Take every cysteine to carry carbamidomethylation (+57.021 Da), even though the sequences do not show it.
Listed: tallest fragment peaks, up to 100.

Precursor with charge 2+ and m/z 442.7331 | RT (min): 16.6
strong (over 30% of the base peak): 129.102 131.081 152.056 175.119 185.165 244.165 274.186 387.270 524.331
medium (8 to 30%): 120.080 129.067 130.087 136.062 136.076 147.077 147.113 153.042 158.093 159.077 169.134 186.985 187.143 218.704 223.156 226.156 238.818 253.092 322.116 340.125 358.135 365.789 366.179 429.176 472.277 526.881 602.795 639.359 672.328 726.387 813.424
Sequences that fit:
1. ASSDHLVR (secure, 99%)
Modifications: none
Elemental formula: C36H61N13O13
Theoretical neutral mass: 883.4512 Da
Mass error: +0.5 ppm
Cleavages seen: 7 of 7
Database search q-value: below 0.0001
Protein: dTDP-glucose 4,6-dehydratase (rffG, B4F1W1)
Protein positions: 167-174
Organism: Proteus mirabilis
Precursor neutral mass: 883.452 Da
Marked peaks: 131.081 [a2], 158.093 [y1-NH3], 159.077 [b2], 175.119 [y1], 253.092 [int. DH], 274.186 [y2], 322.116 [int. SDH-H2O], 340.125 [int. SDH], 366.179 [int. DHL], 387.270 [y3], 524.331 [y4], 639.359 [y5], 726.387 [y6], 813.424 [y7]

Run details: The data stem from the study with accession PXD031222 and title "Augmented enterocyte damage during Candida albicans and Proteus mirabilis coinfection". Species listed for the study: Candida albicans and Proteus mirabilis HI4320. Conditions of this sample: strain: HI4320; medium: KBM cell culture medium; treatment: none (unconditioned medium); time: 5 h. For digestion, trypsin was used. The data come from Q Exactive HF.